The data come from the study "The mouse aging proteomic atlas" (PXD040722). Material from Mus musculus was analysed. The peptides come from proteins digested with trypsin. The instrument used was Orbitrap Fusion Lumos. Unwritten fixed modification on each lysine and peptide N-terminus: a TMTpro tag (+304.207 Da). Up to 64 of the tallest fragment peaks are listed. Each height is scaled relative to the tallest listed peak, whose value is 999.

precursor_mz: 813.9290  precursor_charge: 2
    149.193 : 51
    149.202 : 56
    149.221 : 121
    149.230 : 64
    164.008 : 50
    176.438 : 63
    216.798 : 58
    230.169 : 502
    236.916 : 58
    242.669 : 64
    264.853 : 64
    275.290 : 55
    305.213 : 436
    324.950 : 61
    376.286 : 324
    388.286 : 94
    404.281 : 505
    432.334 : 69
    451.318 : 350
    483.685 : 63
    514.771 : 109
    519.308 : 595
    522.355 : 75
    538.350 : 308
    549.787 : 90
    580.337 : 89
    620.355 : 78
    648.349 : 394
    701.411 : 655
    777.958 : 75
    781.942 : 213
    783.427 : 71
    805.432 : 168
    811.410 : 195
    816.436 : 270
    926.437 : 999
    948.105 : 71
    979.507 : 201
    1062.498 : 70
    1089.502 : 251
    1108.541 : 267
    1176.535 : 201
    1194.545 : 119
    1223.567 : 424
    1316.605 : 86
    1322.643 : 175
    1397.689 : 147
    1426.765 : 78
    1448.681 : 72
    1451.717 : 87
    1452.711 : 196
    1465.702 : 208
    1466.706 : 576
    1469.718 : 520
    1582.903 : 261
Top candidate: VDEYDYSK
Probability correct: 99%
Elemental formula: C61[13C]14H113N11[15N]4O24; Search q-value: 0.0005; Neutral mass: 1625.843 Da
Annotation: 451.318 y1, 538.350 y2, 701.411 y3, 816.436 y4, 979.507 y5, 1108.541 y6, 1223.567 y7, 404.281 b1, 519.308 b2, 648.349 b3, 811.410 b4, 926.437 b5, 1089.502 b6, 1176.535 b7, 376.286 a1, 620.355 a3, 305.213 cleaved tag